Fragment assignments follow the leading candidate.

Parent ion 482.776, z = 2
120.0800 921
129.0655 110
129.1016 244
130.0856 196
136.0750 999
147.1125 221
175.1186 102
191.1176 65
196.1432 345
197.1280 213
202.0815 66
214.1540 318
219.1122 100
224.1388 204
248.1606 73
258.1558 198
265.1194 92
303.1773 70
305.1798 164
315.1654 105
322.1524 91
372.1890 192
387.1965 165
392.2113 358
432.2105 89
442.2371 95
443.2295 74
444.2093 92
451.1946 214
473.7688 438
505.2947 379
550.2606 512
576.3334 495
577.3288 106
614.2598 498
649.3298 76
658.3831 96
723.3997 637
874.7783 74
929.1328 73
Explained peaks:
- 147.1125: y1 +K
- 248.1606: y2 +T
- 305.1798: y3 +G
- 392.2113: y4 +S
- 505.2947: y5 +L
- 576.3334: y6 +A
- 723.3997: y7 +F
- 129.1016: y1-H2O
- 130.0856: y1-NH3
- 224.1388: b2-H2O
- 372.1890: b3-NH3
- 442.2371: b4-H2O
- 443.2295: b4-NH3
- 214.1540: a2
- 473.7688: parent-H2O++
- 191.1176: internal FA-CO
- 219.1122: internal FA
- 120.0800: immonium F
Potential peptides:
  QLFALSGTK: secure
Elemental formula: C44H73N11O13 | Explained intensity: 54% | Backbone bonds with an ion: 7 of 8 | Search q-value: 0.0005 | Species: Caenorhabditis elegans

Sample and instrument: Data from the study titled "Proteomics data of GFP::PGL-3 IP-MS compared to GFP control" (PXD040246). Species sampled: Caenorhabditis elegans. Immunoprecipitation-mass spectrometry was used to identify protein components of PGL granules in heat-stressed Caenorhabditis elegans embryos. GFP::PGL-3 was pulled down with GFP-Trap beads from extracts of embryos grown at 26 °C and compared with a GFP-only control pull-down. Sample details: material: embryos; treatment: heat stress (26 °C); extract: GFP-Trap immunoprecipitation. Proteins were digested with trypsin. The fragmentation method was HCD, and the measurements were made on Orbitrap Exploris 480.